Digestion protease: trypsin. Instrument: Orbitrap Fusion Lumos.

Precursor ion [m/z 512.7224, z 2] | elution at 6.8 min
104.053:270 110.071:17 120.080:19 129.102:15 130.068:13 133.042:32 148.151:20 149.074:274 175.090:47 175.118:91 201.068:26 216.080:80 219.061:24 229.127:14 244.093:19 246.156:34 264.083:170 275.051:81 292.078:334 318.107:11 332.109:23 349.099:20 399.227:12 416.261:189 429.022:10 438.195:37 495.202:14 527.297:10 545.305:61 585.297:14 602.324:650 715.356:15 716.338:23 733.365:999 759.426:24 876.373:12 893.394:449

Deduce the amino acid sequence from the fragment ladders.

Precursor record: m/z 512.7224 | charge 2+ | neutral mass 1023.430 Da.

y series | from C-terminus | start H2O + H+ (19.018):
y1 175.118: +156.100 = R
y2 246.156: +71.038 = A
y4 416.261: +170.105 = possibly A + V, or G + L/I (order not shown)
y5 545.305: +129.044 = E
y6 602.324: +57.019 = G
y7 733.365: +131.041 = M
y8 893.394: +160.029 = C(+57.02)
Last y -> MH+ (whole peptide): 131.04 = M

Sequence with mass gaps: MC[+57.0215]MGE(170.105 Da)AR.

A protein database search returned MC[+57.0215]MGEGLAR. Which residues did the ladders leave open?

170.105: GL, 170.106 by calculation
The whole peptide comes to 1023.430 Da, against 1023.430 measured.

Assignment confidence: 0.99
Fragment matches: y7 at 733.365, y6 at 602.324, y8 at 893.394, b2 at 292.078, imm(M) at 104.053, y4 at 416.261, a2 at 264.083, y1 at 175.118, y5 at 545.305, y8-H2O^2 at 438.195, y2 at 246.156, imm(C(cam)) at 133.042, y7-NH3 at 716.338, internal C[+57.0215]MG at 349.099, internal GEG at 244.093, y7-H2O at 715.356, y2-NH3 at 229.127, y6-NH3 at 585.297, y8-NH3 at 876.373, y5-H2O at 527.297